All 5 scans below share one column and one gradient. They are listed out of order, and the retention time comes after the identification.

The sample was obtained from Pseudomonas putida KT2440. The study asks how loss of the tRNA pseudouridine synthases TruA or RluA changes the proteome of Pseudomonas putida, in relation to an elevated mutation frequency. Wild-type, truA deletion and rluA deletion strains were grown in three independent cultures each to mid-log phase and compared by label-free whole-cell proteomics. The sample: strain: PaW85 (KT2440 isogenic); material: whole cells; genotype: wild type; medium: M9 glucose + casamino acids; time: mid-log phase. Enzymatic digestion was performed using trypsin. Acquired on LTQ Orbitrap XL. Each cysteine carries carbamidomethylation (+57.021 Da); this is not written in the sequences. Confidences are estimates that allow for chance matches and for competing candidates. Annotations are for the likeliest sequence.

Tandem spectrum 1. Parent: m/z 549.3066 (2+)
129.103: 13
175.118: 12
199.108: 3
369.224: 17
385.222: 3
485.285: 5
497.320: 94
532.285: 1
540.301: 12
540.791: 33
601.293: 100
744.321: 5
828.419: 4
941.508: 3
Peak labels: 175.118 y1 +R; 369.224 y3 +PP; 497.320 y4 +K; 828.419 y7 +DTD; 385.222 b3 +LRD; 601.293 b5 +TD; 540.301 precursor-18^2; 540.791 precursor-17^2
Proposed peptides: {"LRDTDKPPR": "almost certain"}
Eluted at 27.0 min

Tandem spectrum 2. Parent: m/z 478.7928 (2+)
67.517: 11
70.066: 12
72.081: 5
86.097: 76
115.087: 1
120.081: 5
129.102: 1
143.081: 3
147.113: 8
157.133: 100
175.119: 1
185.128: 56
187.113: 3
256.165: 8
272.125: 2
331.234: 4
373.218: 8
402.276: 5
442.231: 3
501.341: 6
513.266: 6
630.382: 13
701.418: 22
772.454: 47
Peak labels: 147.113 y1 +K; 331.234 y3 +AL; 402.276 y4 +A; 501.341 y5 +V; 630.382 y6 +E; 701.418 y7 +A; 772.454 y8 +A; 185.128 b2 +AL; 256.165 b3 +A; 129.102 y1-18; 157.133 a2; 115.087 internal-AA-28; 143.081 internal-AA; 272.125 internal-AAE; 72.081 imm(V); 86.097 imm(L/I)
Proposed peptides: {"ALAAEVAALK": "almost certain"}
Eluted at 117.0 min

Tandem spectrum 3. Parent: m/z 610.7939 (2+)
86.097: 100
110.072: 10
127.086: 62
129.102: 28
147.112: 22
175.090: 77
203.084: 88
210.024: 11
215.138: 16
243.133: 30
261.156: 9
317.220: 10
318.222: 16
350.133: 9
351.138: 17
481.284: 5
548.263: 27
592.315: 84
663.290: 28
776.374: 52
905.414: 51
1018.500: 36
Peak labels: 147.112 y1 +K; 261.156 y2 +N; 548.263 y5 +GTE; 663.290 y6 +D; 776.374 y7 +L; 905.414 y8 +E; 1018.500 y9 +I; 203.084 b2 +AM; 129.102 y1-18; 175.090 a2; 215.138 internal-IE-28; 243.133 internal-IE; 86.097 imm(L/I)
Proposed peptides: {"AMIELDGTENK": "almost certain"}
Eluted at 97.9 min

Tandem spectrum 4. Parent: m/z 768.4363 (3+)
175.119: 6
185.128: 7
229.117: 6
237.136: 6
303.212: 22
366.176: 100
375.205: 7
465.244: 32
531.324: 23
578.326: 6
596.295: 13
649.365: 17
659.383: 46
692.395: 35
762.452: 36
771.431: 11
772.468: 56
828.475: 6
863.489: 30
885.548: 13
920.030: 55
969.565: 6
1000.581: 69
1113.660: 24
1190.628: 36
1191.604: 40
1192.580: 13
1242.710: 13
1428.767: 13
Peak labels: 175.119 y1 +R; 303.212 y2 +K; 531.324 y4 +VE; 659.383 y5 +Q; 772.468 y6 +L; 885.548 y7 +L; 1000.581 y8 +D; 1113.660 y9 +I; 1242.710 y10 +E; 1428.767 y12 +DA; 771.431 y13^2 +L; 863.489 y15^2 +AL; 920.030 y16^2 +L; 969.565 y17^2 +V; 692.395 y18^3 +H; 229.117 b2 +VE; 366.176 b3 +H; 465.244 b4 +V; 578.326 b5 +L; 649.365 b6 +A; 762.452 b7 +L; 1190.628 b11; 185.128 internal-LA; 237.136 internal-HV
Proposed peptides: {"VEHVLALLDAEIDLLQVEKR": "almost certain"}
Eluted at 237.1 min

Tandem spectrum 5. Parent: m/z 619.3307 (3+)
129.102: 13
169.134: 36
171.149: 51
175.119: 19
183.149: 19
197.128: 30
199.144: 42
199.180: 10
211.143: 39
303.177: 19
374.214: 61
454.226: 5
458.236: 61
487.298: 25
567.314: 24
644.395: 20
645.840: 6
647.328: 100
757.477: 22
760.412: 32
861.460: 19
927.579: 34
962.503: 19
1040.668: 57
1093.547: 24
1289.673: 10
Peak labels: 175.119 y1 +R; 303.177 y3 +AG; 374.214 y4 +A; 487.298 y5 +I; 647.328 y6 +C; 760.412 y7 +L; 861.460 y8 +T; 962.503 y9 +T; 1093.547 y10 +M; 1289.673 y12 +PV; 454.226 b5; 567.314 b6 +L; 169.134 internal-PV-28; 183.149 internal-PL-28; 197.128 internal-PV; 211.143 internal-PL
Proposed peptides: {"GGEPLLPVMTTLCIAAGR": "almost certain"}
Eluted at 233.6 min